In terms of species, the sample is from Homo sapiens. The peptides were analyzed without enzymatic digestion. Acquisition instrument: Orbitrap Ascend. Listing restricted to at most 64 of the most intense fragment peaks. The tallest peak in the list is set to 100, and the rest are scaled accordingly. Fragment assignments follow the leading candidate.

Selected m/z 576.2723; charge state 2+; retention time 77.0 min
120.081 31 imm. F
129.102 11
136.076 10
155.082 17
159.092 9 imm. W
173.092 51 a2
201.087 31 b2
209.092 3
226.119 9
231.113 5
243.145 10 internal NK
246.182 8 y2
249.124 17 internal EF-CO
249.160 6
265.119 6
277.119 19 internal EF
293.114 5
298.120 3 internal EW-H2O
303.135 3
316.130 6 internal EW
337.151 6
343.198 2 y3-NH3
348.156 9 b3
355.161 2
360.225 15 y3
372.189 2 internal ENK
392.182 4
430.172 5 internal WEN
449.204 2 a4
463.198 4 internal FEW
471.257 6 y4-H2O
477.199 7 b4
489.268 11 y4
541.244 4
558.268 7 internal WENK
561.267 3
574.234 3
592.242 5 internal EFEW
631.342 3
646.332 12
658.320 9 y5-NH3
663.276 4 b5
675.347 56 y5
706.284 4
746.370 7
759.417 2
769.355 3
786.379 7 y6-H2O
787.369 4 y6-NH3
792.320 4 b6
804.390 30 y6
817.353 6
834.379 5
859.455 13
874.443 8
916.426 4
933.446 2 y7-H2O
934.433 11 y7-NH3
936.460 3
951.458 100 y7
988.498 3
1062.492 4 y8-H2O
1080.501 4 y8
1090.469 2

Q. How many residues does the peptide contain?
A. 9 residues in total.

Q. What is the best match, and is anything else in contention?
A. AEFEWENKV
Est. probability: 99%

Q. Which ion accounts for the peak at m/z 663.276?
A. The peak at m/z 663.276 comes from b5, that is, the first 5 residues (AEFEW), charge 1+.